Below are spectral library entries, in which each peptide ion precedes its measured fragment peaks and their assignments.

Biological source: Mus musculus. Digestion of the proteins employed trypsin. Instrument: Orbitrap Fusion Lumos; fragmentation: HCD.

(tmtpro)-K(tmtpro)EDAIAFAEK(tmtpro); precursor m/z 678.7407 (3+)
110.071 12
120.081 5 immonium F
175.119 15
178.261 19
230.171 24
232.177 5
288.203 4
305.161 4
305.215 14 whole tag
322.188 100
388.289 8
418.299 6
437.215 9
451.321 31 y1
491.298 45 b3 2+
514.274 18
526.318 5
526.816 32 b4 2+
562.316 4
569.361 11
580.363 18 y2
583.359 33 b5 2+
618.877 33 b6 2+
627.360 9
645.354 5
651.401 20 y3
663.366 10
675.899 10
692.410 11 b7 2+
727.931 10 b8 2+
749.432 5
762.434 5
774.426 12
792.452 7 b9 2+
798.471 19 y4
825.462 5
856.480 10
856.982 14
865.498 4
869.506 23 y5
903.028 7
911.486 9
937.539 25
939.548 36
981.594 7 b3
991.531 6
1009.586 4
1042.527 5
1052.623 7 b4
1053.631 14 y7
1069.523 4
1122.580 4
1165.711 5 b5
1236.746 6 b6
1297.703 4 y9
1556.841 4
1557.844 7
1713.932 8
1717.955 9
1719.954 9
1721.956 9
1723.966 13
1724.927 6
1725.953 8
Posterior probability: 99%

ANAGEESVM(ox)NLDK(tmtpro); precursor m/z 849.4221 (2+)
141.066 5
159.076 6 internal GE-CO
169.061 5 b2-NH3
178.258 30
178.267 5
186.087 39 b2
187.072 13 internal GE
198.087 6
230.170 19
241.082 6 internal EE-H2O
257.125 8 b3
258.108 16 internal AGE
259.093 14 internal EE
262.086 11 internal M(ox)N
269.125 9
270.109 8
297.120 12 b4-NH3
305.215 24 whole tag
310.104 8
316.114 7 internal GEE
316.151 4 internal ESV
323.227 6
328.114 6
341.146 5
355.125 8
369.141 5
375.170 4 internal M(ox)NL
380.158 7
381.140 5
388.289 15
398.168 5
408.151 6
409.175 5
425.179 7 b5-H2O
426.163 11 b5-NH3
440.284 11
443.189 9 b5
451.320 89 y1
468.279 21
474.185 5
548.338 6 y2-H2O
555.204 7 b6-NH3
565.343 4
566.348 100 y2
572.233 5 b6
599.323 10
600.321 19
624.227 5
642.240 5 b7-NH3
671.358 15
679.432 39 y3
716.377 5
776.449 5 y4-NH3
793.475 59 y4
859.489 7
876.511 58 y5-CH4SO
936.113 4
940.510 37 y5
975.581 21 y6-CH4SO
1039.579 11 y6
1062.614 25 y7-CH4SO
1126.616 14 y7
1191.654 7 y8-CH4SO
1255.654 6 y8
Posterior probability: 99%

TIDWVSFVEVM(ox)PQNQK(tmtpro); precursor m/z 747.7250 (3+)
101.071 7 immonium Q
115.087 8
120.081 10 immonium F
159.092 34 immonium W
166.086 11
178.262 17
187.144 99 a2
198.124 8 internal PQ-CO
201.124 6 internal ID-CO
207.113 9 internal SF-CO
215.139 26 b2
226.119 31 internal PQ
229.118 20 internal ID
230.170 9
235.108 16 internal SF
247.111 9 internal VM(ox)
247.144 7 internal FV
258.160 9
274.119 29 internal DW-CO
284.103 8
302.114 40 internal DW
305.215 14 whole tag
316.166 8 internal VSF-H2O
328.186 10 internal VEV
330.166 58 b3
334.176 15 internal VSF
340.162 11 internal PQN
358.143 14 internal EVM(ox)-H2O
376.154 12 internal EVM(ox)
376.187 6 internal FVE
388.288 15
392.246 7
401.182 11 internal DWV
402.239 7
445.209 10
451.259 22 y5-NH3 2+
451.320 60 y1
459.770 52 y5 2+
463.220 13 internal SFVE
468.220 7 internal PQNQ
470.204 6
484.219 9
488.251 13 a4
501.289 7 y6-CH4SO 2+
516.244 14 b4
533.288 7 y6 2+
562.288 9
562.353 22 y2-NH3
579.379 33 y2
597.304 6 b5-H2O
619.374 21
676.396 10 y3-NH3
693.422 71 y3
720.422 34
781.929 6
782.431 9
804.456 13 y4-NH3
821.481 8 y4
832.455 9
883.498 11
901.508 18 y5-NH3
918.534 100 y5
1001.572 11 y6-CH4SO
1065.573 8 y6
Posterior probability: 99%

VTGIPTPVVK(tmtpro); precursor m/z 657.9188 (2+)
110.071 5
136.076 6
143.118 16 internal GI-CO
169.134 28 internal PV-CO
171.113 14 internal GI
173.128 7 a2
175.119 4
178.053 6
178.262 8
181.097 5 internal PT-H2O
183.113 11 b2-H2O
197.128 30 internal PV
199.108 15 internal PT
201.123 20 b2
209.093 4
210.025 3
230.170 7
240.134 75 b3-H2O
244.166 7
258.145 23 b3
272.160 4 internal TGI
278.149 4
296.197 9 internal PVV
298.176 3 internal TPV
305.214 8 whole tag
308.160 3
325.223 5
331.072 6
343.234 39 a4
348.257 3
353.054 5
355.198 3
366.052 3
367.234 4
369.020 3
371.229 6 b4
372.750 3
373.758 65
388.288 7
395.229 6 internal PTPV
424.283 5 y5 2+
429.276 3
430.725 3
438.235 3
451.320 76 y1
463.804 3 y6-H2O 2+
472.810 3 y6 2+
494.297 3 internal PTPVV
505.332 4
550.389 93 y2
576.368 14
622.099 3
649.457 15 y3
661.364 3
677.103 7
723.404 6
746.510 100 y4
768.405 4
776.389 3
847.558 11 y5
857.542 10
926.600 5 y6-H2O
944.611 65 y6
1136.516 3
Posterior probability: 99%